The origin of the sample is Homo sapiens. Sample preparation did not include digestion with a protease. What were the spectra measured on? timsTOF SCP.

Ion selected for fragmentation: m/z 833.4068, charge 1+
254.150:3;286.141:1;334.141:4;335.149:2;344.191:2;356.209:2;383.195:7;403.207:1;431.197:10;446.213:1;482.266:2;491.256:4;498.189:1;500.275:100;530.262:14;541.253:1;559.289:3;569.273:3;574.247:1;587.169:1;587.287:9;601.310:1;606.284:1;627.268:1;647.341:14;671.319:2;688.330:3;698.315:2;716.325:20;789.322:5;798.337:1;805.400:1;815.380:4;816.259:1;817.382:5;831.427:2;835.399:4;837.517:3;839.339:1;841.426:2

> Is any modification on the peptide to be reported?
Nope.

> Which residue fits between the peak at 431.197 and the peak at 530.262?
Spacing 99.065 -> valine (V), residue mass 99.068.

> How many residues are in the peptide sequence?
Its length is 8 residues.

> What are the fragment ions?
y(5) (500.275), y(6) +F (647.341), b(3) +DAF (334.141), b(4) +P (431.197), b(5) +V (530.262), b(6) +G (587.287), b(7) +E (716.325), y(3)-H2O (286.141), y(5)-H2O (482.266), b(6)-H2O (569.273), b(7)-H2O (698.315), a(6) (559.289), a(7) (688.330), precursor-H2O (815.380), int. PVG (254.150), int. PVGE (383.195), b(3) iso1 (335.149)

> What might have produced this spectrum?
#1 DAFPVGEV	99%

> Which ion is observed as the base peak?
Peak at m/z 500.275, assigned y(5): the last 5 residues (PVGEV), charge 1+.